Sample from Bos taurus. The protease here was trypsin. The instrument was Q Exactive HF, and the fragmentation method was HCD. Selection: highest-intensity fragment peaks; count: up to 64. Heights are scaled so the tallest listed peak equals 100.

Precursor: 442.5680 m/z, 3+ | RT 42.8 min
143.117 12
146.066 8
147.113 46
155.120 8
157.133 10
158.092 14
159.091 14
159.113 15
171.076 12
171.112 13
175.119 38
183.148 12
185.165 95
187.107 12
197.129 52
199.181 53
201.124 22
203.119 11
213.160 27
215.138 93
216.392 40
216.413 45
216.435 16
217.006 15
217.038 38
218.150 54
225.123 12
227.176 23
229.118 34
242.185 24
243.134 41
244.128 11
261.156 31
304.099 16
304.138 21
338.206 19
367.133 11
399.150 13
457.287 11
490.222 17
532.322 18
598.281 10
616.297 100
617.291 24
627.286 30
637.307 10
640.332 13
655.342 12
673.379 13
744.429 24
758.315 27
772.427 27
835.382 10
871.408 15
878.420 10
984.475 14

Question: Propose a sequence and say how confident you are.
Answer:
1. LVELLMHNDNK (0.99)

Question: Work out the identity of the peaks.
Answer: 147.11 y(1), 185.17 a(2), 213.16 b(2), 244.13 y(2)-17, 261.16 y(2), 367.13 int. HND, 490.22 y(4), 627.29 y(5), 758.32 y(6), 871.41 y(7)

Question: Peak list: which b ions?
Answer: b2.

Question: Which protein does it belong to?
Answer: Importin subunit alpha-7 (KPNA6, Q0V7M0), residues 299 to 309.